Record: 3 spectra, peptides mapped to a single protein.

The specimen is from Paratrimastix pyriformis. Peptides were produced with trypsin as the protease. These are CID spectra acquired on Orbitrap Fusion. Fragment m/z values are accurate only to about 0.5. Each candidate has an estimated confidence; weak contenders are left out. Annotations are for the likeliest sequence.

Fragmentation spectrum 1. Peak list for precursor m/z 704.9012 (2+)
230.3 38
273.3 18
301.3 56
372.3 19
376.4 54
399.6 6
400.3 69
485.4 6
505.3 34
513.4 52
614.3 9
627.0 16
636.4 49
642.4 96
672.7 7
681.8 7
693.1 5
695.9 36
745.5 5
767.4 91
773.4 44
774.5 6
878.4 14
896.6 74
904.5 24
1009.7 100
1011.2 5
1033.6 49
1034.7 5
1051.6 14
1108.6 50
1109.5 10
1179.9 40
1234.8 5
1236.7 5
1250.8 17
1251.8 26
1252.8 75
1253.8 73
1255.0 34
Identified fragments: {"a1": 273.3, "b1": 301.3, "a2": 372.3, "y1": 376.4, "b2": 400.3, "a3": 485.4, "y2": 505.3, "b3": 513.4, "y3": 636.4, "b4": 642.4, "p-H2O^2+": 695.9, "a5": 745.5, "y4": 767.4, "b5": 773.4, "b5 isotope": 774.5, "y5-H2O": 878.4, "y5": 896.6, "b6": 904.5, "y6": 1009.7, "b7": 1033.6, "b7 isotope": 1034.7, "y7": 1108.6, "y7 isotope": 1109.5}
Peptide call: (tmt)-AVLEMMEK(tmt)
Confidence: near certain
Alternative assignments: none

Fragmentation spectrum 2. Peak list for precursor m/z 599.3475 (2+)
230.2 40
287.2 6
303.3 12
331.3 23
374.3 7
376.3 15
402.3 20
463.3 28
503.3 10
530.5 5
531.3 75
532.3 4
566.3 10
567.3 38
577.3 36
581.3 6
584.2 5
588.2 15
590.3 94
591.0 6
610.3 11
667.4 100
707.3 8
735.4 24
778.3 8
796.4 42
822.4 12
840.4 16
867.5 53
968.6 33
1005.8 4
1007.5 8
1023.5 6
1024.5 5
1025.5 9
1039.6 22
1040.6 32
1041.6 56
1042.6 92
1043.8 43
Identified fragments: {"a1": 303.3, "b1": 331.3, "a2": 374.3, "y1": 376.3, "b2": 402.3, "y2": 463.3, "a3": 503.3, "b3": 531.3, "b3 isotope": 532.3, "b4": 588.2, "p-H2O^2+": 590.3, "y3": 610.3, "y4": 667.4, "b5": 735.4, "y5-H2O": 778.3, "y5": 796.4, "b6": 822.4, "y6": 867.5}
Peptide call: (tmt)-TAEGFSK(tmt)
Confidence: near certain
Alternative assignments: none

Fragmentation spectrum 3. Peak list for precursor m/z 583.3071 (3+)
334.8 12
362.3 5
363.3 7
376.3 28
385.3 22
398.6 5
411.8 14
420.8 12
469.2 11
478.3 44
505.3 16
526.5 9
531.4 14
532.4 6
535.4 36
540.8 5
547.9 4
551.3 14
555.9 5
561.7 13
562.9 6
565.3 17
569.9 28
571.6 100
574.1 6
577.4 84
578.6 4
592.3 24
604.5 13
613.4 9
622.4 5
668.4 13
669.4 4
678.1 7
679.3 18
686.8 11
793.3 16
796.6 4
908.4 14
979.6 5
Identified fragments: {"b4^2+": 334.8, "y1": 376.3, "b5^2+": 385.3, "b6-H2O^2+": 411.8, "b6^2+": 420.8, "b7-H2O^2+": 469.2, "b7^2+": 478.3, "y2": 505.3, "b8-H2O^2+": 526.5, "b3": 531.4, "b3 isotope": 532.4, "b8^2+": 535.4, "y8^2+": 540.8, "b9-H2O^2+": 569.9, "p-H2O^3+": 577.4, "y3": 592.3, "b10-H2O^2+": 613.4, "b10^2+": 622.4, "b4": 668.4, "b4 isotope": 669.4, "y4": 679.3, "b11^2+": 686.8, "y5": 793.3, "y6": 908.4, "y7": 979.6}
Peptide call: (tmt)-MGLHTADNSSEK(tmt)
Confidence: near certain
Alternative assignments: none

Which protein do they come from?
Oligoendopeptidase f (PAPYR_5209, A0ABQ8UMJ6).

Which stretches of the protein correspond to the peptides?
MGLHTADNSSEK (31-42), AVLEMMEK (78-85), TAEGFSK (197-203).

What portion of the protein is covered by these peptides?
They cover 4% of the protein, 27 of its 716 residues.